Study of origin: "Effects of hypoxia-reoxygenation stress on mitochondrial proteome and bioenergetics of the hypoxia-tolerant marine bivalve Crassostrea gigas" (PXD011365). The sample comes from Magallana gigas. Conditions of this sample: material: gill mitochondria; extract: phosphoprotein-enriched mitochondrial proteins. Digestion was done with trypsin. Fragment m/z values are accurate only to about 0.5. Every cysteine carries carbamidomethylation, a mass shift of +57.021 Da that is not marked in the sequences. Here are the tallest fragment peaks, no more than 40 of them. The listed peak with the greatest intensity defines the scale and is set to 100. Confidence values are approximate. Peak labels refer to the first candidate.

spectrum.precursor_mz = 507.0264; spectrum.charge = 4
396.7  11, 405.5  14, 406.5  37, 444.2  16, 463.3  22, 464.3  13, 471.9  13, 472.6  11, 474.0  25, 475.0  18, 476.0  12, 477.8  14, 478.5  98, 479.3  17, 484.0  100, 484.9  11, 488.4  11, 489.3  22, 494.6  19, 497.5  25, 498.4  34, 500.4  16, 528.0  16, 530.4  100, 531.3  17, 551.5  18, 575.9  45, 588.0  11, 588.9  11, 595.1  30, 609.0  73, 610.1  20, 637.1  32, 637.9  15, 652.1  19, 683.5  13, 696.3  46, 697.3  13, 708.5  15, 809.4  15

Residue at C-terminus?
Lysine [K].

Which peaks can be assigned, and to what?
y5	595.1
y6 +T	696.3
y7 +I	809.4
y9++ +IH	530.4
y10++ +D	588.0
y11++ +K	652.1
y12++ +L	708.5
y15+++ +PLV	575.9
b9++	484.0
b11++ +IH	609.0
b11+++	406.5
y6 13C	697.3

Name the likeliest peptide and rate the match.
DGKPLVLKDIHITMEGMK
Chance of being right: 0.99

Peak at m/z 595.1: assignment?
The ion at m/z 595.1 is y5, corresponding to the last 5 residues (MEGMK), charge 1+.